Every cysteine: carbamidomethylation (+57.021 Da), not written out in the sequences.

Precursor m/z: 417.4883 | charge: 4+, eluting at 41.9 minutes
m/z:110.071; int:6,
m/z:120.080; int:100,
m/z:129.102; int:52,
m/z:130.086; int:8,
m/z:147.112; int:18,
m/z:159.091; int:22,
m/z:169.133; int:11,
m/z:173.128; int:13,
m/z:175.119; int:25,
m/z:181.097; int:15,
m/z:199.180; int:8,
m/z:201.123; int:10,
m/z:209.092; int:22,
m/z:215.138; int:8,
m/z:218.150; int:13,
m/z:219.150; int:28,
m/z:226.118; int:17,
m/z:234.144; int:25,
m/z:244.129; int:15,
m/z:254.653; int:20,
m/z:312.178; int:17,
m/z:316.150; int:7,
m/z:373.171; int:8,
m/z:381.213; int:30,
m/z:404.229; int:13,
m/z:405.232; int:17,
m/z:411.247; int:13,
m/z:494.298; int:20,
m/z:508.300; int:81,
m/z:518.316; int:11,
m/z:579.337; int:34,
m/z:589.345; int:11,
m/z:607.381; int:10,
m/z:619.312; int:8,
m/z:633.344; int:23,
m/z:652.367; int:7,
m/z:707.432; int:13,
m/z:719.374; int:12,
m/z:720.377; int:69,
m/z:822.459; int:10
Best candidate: FVDKELLDKAPVHR
Estimated confidence: 99%
Modifications: none
Chemical formula: C76H123N21O21
Theoretical neutral mass: 1665.9202 Da
Intensity explained: 46%
Species: Toxoplasma gondii
Precursor neutral mass: 1665.924 Da
Peak identities:
m/z:110.071; int:6; ion:immonium H,
m/z:120.080; int:100; ion:immonium F,
m/z:129.102; int:52; ion:?,
m/z:130.086; int:8; ion:?,
m/z:147.112; int:18; ion:?,
m/z:159.091; int:22; ion:?,
m/z:169.133; int:11; ion:?,
m/z:173.128; int:13; ion:?,
m/z:175.119; int:25; ion:y(1),
m/z:181.097; int:15; ion:?,
m/z:199.180; int:8; ion:?,
m/z:201.123; int:10; ion:?,
m/z:209.092; int:22; ion:?,
m/z:215.138; int:8; ion:?,
m/z:218.150; int:13; ion:?,
m/z:219.150; int:28; ion:a(2),
m/z:226.118; int:17; ion:?,
m/z:234.144; int:25; ion:?,
m/z:244.129; int:15; ion:DK internal,
m/z:254.653; int:20; ion:y(4) 2+,
m/z:312.178; int:17; ion:y(2),
m/z:316.150; int:7; ion:?,
m/z:373.171; int:8; ion:DKE internal,
m/z:381.213; int:30; ion:?,
m/z:404.229; int:13; ion:?,
m/z:405.232; int:17; ion:?,
m/z:411.247; int:13; ion:y(3),
m/z:494.298; int:20; ion:?,
m/z:508.300; int:81; ion:y(4),
m/z:518.316; int:11; ion:?,
m/z:579.337; int:34; ion:y(5),
m/z:589.345; int:11; ion:y(10) 2+,
m/z:607.381; int:10; ion:?,
m/z:619.312; int:8; ion:b(5),
m/z:633.344; int:23; ion:?,
m/z:652.367; int:7; ion:?,
m/z:707.432; int:13; ion:y(6),
m/z:719.374; int:12; ion:?,
m/z:720.377; int:69; ion:?,
m/z:822.459; int:10; ion:y(7)

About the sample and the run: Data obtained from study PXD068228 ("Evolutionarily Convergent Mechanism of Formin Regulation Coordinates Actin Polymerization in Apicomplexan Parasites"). This one is from Toxoplasma gondii ME49. Sample details: strain: ME49; extract: in-gel tryptic digest. The protein sample was treated with trypsin for digestion. Note that the instrument was Orbitrap Eclipse.